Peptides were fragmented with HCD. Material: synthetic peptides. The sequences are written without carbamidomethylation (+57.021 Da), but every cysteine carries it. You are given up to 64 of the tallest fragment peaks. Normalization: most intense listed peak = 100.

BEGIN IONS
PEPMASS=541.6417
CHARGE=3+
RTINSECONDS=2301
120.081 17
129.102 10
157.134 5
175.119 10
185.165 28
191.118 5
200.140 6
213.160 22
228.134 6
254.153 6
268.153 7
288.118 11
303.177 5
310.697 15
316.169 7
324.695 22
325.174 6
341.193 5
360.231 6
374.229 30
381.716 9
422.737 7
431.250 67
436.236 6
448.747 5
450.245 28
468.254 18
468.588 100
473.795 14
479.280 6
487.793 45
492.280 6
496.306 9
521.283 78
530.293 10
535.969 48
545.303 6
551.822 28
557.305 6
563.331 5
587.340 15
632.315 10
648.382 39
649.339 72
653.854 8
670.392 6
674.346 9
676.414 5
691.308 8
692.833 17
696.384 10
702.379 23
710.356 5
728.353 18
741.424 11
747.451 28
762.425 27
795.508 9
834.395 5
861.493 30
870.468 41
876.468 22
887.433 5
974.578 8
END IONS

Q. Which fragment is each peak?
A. 120.08 is F immonium, 175.12 is y1, 185.17 is IV-CO internal, 200.14 is NL-CO internal, 213.16 is IV internal, 228.13 is NL internal, 268.15 is b5 2+, 303.18 is y2, 324.70 is b6 2+, 325.17 is y5 2+, 341.19 is b3, 374.23 is b7 2+, 381.72 is y6 2+, 422.74 is b8-NH3 2+, 431.25 is b8 2+, 450.25 is y3, 479.28 is b9-NH3 2+, 487.79 is b9 2+, 521.28 is y4, 535.97 is prec-NH3 3+, 551.82 is b10 2+, 587.34 is b11 2+, 632.32 is y5-NH3, 648.38 is b6, 649.34 is y5, 747.45 is b7, 762.43 is y6, 861.49 is b8, 876.47 is y7, 974.58 is b9

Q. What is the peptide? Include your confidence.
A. PSRPPIVNLQAFQR, 0.99

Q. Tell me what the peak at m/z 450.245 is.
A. mz=450.245; ion=y3; description=the last 3 residues (FQR), charge 1+

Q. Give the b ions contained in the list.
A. b3, b5, b6, b7, b8, b9, b10 and b11.

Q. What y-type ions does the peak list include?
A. y1, y2, y3, y4, y5, y6 and y7.